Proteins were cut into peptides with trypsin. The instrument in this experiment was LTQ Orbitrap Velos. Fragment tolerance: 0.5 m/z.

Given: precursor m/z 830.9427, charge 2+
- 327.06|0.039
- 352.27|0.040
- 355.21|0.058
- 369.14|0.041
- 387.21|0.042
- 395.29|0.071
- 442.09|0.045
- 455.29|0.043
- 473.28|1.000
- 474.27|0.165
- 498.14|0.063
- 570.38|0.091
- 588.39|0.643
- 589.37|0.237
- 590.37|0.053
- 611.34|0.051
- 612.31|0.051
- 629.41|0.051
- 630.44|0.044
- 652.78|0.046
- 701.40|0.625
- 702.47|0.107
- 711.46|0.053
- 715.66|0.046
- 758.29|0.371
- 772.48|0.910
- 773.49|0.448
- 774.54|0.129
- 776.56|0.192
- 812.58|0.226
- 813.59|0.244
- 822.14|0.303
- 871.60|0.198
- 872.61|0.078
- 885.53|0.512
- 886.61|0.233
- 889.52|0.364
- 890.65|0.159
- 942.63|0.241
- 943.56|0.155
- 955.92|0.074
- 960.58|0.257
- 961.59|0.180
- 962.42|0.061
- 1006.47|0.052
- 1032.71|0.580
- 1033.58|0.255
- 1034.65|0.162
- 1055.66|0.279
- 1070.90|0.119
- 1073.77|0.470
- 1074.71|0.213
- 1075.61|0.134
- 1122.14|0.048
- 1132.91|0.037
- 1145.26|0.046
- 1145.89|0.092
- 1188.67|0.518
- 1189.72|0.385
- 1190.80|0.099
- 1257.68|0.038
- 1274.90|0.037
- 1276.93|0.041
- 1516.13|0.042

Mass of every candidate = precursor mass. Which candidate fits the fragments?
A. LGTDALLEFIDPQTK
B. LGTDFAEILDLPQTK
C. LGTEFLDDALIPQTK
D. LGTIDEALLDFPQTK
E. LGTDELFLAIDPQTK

Choice E (LGTDELFLAIDPQTK). Totals of matched b and y ions: 10 for A, 8 for B, 8 for C, 8 for D and 16 for E.

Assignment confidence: secure
Explained peaks: b4-H2O (369.14), b4 (387.21), y4-H2O (455.29), y4 (473.28), y4 M+1 (474.27), b5-H2O (498.14), y5-H2O (570.38), y5 (588.39), y5 M+1 (589.37), b6-H2O (611.34), b6 (629.41), y6 (701.40), y6 M+1 (702.47), y7 (772.48), y7 M+1 (773.49), b7 (776.56), p-H2O^2 (822.14), b8-H2O (871.60), b8-H2O M+1 (872.61), y8 (885.53), y8 M+1 (886.61), b8 (889.52), b8 M+1 (890.65), b9-H2O (942.63), b9-H2O M+1 (943.56), b9 (960.58), b9 M+1 (961.59), y9 (1032.71), y9 M+1 (1033.58), b10-H2O (1055.66), b10 (1073.77), b10 M+1 (1074.71), y10 (1145.89), b11 (1188.67), b11 M+1 (1189.72), y11 (1274.90)